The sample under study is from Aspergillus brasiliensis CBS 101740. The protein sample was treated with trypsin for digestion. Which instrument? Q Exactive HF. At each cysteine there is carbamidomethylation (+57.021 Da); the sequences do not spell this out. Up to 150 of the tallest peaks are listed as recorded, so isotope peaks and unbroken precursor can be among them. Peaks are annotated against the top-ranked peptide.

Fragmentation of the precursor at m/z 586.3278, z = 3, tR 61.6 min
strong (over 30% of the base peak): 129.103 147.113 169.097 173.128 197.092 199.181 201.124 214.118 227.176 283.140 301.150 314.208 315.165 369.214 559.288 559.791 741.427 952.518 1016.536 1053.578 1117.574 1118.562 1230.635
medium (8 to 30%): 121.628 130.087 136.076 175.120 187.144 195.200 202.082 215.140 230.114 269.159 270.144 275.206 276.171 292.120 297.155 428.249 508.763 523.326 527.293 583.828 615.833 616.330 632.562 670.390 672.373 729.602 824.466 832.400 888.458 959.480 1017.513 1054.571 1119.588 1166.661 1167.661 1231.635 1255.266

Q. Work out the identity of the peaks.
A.
1117.574 y10
199.181 LI-CO internal
214.118 b2
559.288 y10++
201.124 SL internal
129.103 y1-H2O
1016.536 b10
1230.635 y11
315.165 NSL internal
314.208 SLI internal
559.791 y10++ M+1
283.140 b3-H2O
952.518 y9-CH4SO
301.150 b3
741.427 y6
227.176 LI internal
197.092 b2-NH3
147.113 y1
173.128 SL-CO internal
1166.661 y11-CH4SO
508.763 y9++
297.155 NSL-H2O internal
615.833 y11++
1231.635 y11 M+1
523.326 y4
130.087 y1-NH3
824.466 y7-CH4SO
428.249 NSLI internal
616.330 y11++ M+1
202.082 NS internal
670.390 y5
1167.661 y11-CH4SO M+1
888.458 y7
187.144 IT-CO internal
275.206 y2
276.171 FK internal
672.373 y12++
583.828 y11-CH4SO++
230.114 TGA internal
215.140 IT internal

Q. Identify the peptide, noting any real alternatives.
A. VNSLIITGAM[Oxidation]AFTFKK - 0.99

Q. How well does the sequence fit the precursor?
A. Calculated m/z: 586.3271; error: +1.3 ppm.